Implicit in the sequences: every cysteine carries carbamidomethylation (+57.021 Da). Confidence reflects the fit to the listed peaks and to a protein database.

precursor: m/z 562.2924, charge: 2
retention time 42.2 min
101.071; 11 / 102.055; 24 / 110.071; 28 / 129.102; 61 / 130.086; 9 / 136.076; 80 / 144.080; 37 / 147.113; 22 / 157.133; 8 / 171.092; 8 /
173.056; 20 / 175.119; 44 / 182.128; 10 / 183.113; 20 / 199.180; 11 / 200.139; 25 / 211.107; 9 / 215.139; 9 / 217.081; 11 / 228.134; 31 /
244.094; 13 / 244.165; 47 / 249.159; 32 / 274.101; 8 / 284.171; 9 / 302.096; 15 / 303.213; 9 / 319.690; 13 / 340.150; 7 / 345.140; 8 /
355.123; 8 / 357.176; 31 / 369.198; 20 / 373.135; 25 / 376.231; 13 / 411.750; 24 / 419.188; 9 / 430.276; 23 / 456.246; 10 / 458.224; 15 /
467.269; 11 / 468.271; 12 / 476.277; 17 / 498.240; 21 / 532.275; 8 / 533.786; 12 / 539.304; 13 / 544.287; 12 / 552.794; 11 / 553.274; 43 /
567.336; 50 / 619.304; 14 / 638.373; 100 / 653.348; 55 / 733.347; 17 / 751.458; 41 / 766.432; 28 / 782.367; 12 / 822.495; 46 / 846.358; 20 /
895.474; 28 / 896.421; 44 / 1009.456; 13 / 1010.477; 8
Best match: GN[Deamidated]EAIAHAAIR (0.99)
Chemical formula: C47H78N16O16
Share of listed intensity explained: 37%
Backbone bonds with an ion: 8 of 10
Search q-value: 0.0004
Precursor neutral mass: 1122.570 Da
What each peak is:
101.071; 11 n/a / 102.055; 24 E immonium / 110.071; 28 H immonium / 129.102; 61 n/a / 130.086; 9 n/a / 136.076; 80 n/a / 144.080; 37 n/a / 147.113; 22 n/a / 157.133; 8 n/a / 171.092; 8 n/a /
173.056; 20 b(2) / 175.119; 44 y(1) / 182.128; 10 n/a / 183.113; 20 n/a / 199.180; 11 n/a / 200.139; 25 n/a / 211.107; 9 n/a / 215.139; 9 n/a / 217.081; 11 n/a / 228.134; 31 n/a /
244.094; 13 n/a / 244.165; 47 n/a / 249.159; 32 n/a / 274.101; 8 a(3) / 284.171; 9 y(5)^2+ / 302.096; 15 b(3) / 303.213; 9 n/a / 319.690; 13 y(6)^2+ / 340.150; 7 n/a / 345.140; 8 a(4) /
355.123; 8 b(4)-H2O / 357.176; 31 n/a / 369.198; 20 n/a / 373.135; 25 b(4) / 376.231; 13 y(7)^2+ / 411.750; 24 y(8)^2+ / 419.188; 9 n/a / 430.276; 23 y(4) / 456.246; 10 n/a / 458.224; 15 n/a /
467.269; 11 y(9)-H2O^2+ / 468.271; 12 n/a / 476.277; 17 y(9)^2+ / 498.240; 21 n/a / 532.275; 8 n/a / 533.786; 12 y(10)^2+ / 539.304; 13 n/a / 544.287; 12 n/a / 552.794; 11 n/a / 553.274; 43 n/a /
567.336; 50 y(5) / 619.304; 14 n/a / 638.373; 100 y(6) / 653.348; 55 n/a / 733.347; 17 n/a / 751.458; 41 y(7) / 766.432; 28 n/a / 782.367; 12 n/a / 822.495; 46 y(8) / 846.358; 20 n/a /
895.474; 28 n/a / 896.421; 44 n/a / 1009.456; 13 n/a / 1010.477; 8 n/a

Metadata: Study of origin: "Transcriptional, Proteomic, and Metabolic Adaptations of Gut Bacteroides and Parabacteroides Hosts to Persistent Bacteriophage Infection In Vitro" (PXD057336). Digestion protease: trypsin. Mass spectrometer Orbitrap Exploris 480, fragmentation HCD.